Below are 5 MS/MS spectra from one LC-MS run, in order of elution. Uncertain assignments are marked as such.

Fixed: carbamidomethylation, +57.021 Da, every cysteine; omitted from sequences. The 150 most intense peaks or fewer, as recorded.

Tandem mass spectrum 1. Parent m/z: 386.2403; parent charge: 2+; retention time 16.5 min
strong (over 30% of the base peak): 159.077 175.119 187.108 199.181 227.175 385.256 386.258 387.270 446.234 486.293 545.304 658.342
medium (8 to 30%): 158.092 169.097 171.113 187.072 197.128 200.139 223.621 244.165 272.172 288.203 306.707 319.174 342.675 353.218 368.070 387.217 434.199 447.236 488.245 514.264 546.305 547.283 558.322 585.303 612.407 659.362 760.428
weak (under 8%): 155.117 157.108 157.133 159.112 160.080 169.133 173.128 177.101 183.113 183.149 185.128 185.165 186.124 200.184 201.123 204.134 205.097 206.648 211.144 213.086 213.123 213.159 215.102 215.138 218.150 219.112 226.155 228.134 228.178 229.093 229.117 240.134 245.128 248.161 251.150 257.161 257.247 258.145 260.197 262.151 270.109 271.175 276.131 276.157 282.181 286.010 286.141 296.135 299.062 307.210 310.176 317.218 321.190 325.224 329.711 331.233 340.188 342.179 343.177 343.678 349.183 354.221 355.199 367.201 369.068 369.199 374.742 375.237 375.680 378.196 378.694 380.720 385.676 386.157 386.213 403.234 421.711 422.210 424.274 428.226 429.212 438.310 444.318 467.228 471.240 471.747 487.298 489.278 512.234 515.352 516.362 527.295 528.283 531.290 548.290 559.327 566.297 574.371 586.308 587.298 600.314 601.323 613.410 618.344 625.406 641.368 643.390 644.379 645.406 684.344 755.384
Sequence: LLVPSSR
Confidence: 85%
Monoisotopic mass: 770.4650 Da; Share of listed intensity explained: 30%
Fragment matches:
m/z 157.108: y1-H2O
m/z 158.092: y1-NH3
m/z 175.119: y1
m/z 199.181: a2
m/z 200.184: a2 13C
m/z 223.621: y4++
m/z 227.175: b2
m/z 228.178: b2 13C
m/z 262.151: y2
m/z 349.183: y3
m/z 428.226: y4-H2O
m/z 429.212: y4-NH3
m/z 446.234: y4
m/z 447.236: y4 13C
m/z 527.295: y5-H2O
m/z 528.283: y5-NH3
m/z 545.304: y5
m/z 546.305: y5 13C

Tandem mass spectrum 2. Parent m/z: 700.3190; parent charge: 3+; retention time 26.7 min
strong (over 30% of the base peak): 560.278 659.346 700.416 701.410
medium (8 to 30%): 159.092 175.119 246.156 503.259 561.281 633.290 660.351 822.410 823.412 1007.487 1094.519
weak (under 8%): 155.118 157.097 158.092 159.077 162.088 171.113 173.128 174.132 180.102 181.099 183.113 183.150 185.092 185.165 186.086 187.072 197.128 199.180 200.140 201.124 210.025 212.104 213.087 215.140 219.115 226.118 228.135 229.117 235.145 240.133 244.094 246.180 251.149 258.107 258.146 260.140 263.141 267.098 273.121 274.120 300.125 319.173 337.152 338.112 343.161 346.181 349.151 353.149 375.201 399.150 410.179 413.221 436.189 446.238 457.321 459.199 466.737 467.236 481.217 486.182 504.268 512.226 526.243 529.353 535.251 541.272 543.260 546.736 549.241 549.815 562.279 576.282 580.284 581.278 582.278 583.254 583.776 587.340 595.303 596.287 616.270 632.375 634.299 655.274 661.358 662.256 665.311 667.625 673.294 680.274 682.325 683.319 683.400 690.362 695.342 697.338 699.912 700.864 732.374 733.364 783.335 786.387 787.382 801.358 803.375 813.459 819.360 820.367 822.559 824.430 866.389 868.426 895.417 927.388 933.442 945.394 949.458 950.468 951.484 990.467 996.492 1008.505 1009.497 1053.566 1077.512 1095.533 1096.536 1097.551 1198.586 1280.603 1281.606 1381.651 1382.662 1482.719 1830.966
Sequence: no confident match

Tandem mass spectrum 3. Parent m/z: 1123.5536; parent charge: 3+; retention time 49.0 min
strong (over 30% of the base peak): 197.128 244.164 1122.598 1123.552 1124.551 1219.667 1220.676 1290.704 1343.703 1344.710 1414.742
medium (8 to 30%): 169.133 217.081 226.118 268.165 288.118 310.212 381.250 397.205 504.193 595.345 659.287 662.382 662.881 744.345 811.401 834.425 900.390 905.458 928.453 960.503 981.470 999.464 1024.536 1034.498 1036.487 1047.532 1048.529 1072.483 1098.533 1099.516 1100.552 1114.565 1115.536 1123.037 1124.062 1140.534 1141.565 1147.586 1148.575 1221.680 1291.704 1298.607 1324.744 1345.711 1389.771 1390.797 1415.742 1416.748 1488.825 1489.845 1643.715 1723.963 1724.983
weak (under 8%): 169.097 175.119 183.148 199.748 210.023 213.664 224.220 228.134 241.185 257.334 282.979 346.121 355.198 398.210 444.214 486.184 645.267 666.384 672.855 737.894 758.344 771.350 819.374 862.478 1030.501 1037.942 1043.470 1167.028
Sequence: no reliable match

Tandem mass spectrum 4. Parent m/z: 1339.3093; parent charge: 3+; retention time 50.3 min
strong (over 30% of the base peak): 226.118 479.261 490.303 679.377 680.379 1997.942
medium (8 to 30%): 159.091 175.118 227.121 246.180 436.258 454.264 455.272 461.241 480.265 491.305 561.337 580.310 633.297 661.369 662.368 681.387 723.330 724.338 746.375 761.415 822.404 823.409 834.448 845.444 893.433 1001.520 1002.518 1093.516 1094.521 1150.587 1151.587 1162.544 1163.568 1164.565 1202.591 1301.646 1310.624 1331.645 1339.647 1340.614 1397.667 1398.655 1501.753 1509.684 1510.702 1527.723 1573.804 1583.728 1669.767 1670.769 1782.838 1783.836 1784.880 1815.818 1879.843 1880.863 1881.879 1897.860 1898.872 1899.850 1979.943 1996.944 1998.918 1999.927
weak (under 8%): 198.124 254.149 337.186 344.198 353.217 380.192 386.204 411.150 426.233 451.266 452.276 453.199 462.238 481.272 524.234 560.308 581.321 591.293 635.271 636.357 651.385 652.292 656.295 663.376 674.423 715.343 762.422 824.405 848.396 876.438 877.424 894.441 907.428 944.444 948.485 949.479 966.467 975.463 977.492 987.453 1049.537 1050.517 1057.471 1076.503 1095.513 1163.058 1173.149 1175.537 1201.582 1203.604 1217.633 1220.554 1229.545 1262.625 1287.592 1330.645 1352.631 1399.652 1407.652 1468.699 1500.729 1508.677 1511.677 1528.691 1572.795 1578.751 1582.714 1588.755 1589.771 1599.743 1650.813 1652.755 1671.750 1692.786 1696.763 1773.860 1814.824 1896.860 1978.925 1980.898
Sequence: unknown

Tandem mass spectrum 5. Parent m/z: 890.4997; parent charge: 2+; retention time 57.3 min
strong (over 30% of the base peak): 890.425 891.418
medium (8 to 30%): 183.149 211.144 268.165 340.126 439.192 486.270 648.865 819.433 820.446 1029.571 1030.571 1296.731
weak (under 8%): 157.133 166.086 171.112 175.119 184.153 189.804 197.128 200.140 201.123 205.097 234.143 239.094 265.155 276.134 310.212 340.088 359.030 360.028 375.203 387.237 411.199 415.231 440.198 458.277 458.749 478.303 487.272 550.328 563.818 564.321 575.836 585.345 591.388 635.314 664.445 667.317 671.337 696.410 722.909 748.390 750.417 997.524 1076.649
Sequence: no peptide assigned

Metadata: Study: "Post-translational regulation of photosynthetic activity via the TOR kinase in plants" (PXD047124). Sample organism: Nicotiana benthamiana. The sample: material: leaf; treatment: biotin labelling; time: 2 h; extract: streptavidin enrichment of biotinylated proteins. For digestion, trypsin was used. The measurements used Q Exactive as the mass spectrometer and HCD for fragmentation.